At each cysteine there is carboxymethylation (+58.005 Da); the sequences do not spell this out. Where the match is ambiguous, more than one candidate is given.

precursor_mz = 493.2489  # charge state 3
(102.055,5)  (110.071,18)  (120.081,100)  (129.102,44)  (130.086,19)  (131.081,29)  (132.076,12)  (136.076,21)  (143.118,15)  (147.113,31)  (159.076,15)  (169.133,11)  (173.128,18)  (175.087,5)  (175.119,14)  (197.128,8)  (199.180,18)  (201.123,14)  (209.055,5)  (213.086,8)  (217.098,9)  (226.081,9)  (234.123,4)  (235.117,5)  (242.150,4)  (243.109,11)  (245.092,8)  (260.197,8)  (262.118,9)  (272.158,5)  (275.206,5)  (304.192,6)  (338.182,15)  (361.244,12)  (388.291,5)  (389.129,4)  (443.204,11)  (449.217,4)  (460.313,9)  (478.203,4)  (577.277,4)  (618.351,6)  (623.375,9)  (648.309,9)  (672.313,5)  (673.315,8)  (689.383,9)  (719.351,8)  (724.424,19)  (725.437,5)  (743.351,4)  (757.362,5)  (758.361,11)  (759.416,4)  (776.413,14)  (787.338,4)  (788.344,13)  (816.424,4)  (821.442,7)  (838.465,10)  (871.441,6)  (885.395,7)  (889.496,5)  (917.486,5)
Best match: SASLAMTGHAGSFIK (90%)
Modifications: none
Calculated mass: 1476.7395 Da
Mass error: -9.9 ppm
Intensity explained: 38%
Organism: Callithrix jacchus
Observed mass: 1476.725 Da
Peak labels:
(102.055,5) [n/a]  (110.071,18) [imm. H]  (120.081,100) [imm. F]  (129.102,44) [y1-H2O]  (130.086,19) [y1-NH3]  (131.081,29) [a2]  (132.076,12) [n/a]  (136.076,21) [n/a]  (143.118,15) [n/a]  (147.113,31) [y1]  (159.076,15) [b2]  (169.133,11) [n/a]  (173.128,18) [n/a]  (175.087,5) [n/a]  (175.119,14) [n/a]  (197.128,8) [n/a]  (199.180,18) [n/a]  (201.123,14) [n/a]  (209.055,5) [n/a]  (213.086,8) [n/a]  (217.098,9) [n/a]  (226.081,9) [n/a]  (234.123,4) [n/a]  (235.117,5) [n/a]  (242.150,4) [n/a]  (243.109,11) [n/a]  (245.092,8) [n/a]  (260.197,8) [y2]  (262.118,9) [n/a]  (272.158,5) [internal ASL]  (275.206,5) [n/a]  (304.192,6) [n/a]  (338.182,15) [n/a]  (361.244,12) [n/a]  (388.291,5) [n/a]  (389.129,4) [n/a]  (443.204,11) [n/a]  (449.217,4) [n/a]  (460.313,9) [n/a]  (478.203,4) [n/a]  (577.277,4) [n/a]  (618.351,6) [n/a]  (623.375,9) [n/a]  (648.309,9) [n/a]  (672.313,5) [n/a]  (673.315,8) [n/a]  (689.383,9) [n/a]  (719.351,8) [n/a]  (724.424,19) [n/a]  (725.437,5) [n/a]  (743.351,4) [n/a]  (757.362,5) [n/a]  (758.361,11) [n/a]  (759.416,4) [y7]  (776.413,14) [n/a]  (787.338,4) [n/a]  (788.344,13) [n/a]  (816.424,4) [n/a]  (821.442,7) [n/a]  (838.465,10) [n/a]  (871.441,6) [n/a]  (885.395,7) [n/a]  (889.496,5) [n/a]  (917.486,5) [y9]
Looks chimeric with: FNTYVTLK [z=2] - 262.12 -> b2, 361.24 -> y3, 460.31 -> y4, 623.38 -> y5, 724.42 -> y6, 838.47 -> y7

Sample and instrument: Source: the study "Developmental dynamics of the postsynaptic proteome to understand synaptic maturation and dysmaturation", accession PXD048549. Species listed for the study: Callithrix jacchus and Mus musculus. The sample: health: normal; time: adult; extract: postsynaptic density fraction. Digestion protease: trypsin. Tandem mass spectra were obtained on Q Exactive HF-X by means of HCD fragmentation.